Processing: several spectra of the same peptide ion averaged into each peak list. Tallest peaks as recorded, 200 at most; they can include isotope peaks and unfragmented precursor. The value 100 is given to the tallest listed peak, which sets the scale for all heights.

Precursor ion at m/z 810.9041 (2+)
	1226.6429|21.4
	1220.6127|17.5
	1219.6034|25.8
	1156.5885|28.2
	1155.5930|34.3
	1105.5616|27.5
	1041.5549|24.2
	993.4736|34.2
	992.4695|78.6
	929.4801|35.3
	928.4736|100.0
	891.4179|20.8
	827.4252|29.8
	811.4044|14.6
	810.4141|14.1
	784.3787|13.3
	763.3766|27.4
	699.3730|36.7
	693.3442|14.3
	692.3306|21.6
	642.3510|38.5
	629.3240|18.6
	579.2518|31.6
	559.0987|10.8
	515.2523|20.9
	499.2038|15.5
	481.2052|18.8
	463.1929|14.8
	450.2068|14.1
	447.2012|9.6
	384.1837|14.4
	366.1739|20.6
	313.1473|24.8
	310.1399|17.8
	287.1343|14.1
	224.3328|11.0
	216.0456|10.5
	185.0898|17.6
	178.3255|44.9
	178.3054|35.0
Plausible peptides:
1) GATTANITQAIEQM(ox)R (confident, 99%)
PTMs: oxidation on M14
Matched intensity: 71%
Protein match: Chaperone protein ClpB (clpB, P63284)
Order not fixed by the main ion series: G1-A5, Q13-R15
Peak annotations:
287.13,internal TAN
313.15,b4-H2O
384.18,b5-H2O
450.21,y3
499.20,b6-NH3
515.25,y4-CH4SO
579.25,y4
629.32,b7
692.33,y5
693.34,y5 M+1
699.37,y6-CH4SO
763.38,y6
827.43,y7-CH4SO
891.42,y7
928.47,y8-CH4SO
929.48,y8-CH4SO M+1
992.47,y8
993.47,y8 M+1
1041.55,y9-CH4SO
1105.56,y9
1155.59,y10-CH4SO
1156.59,y10-CH4SO M+1
1219.60,y10
1220.61,y10 M+1
1226.64,y11-CH4SO

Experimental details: Taxonomy: Escherichia coli. Note that fragmentation was by HCD.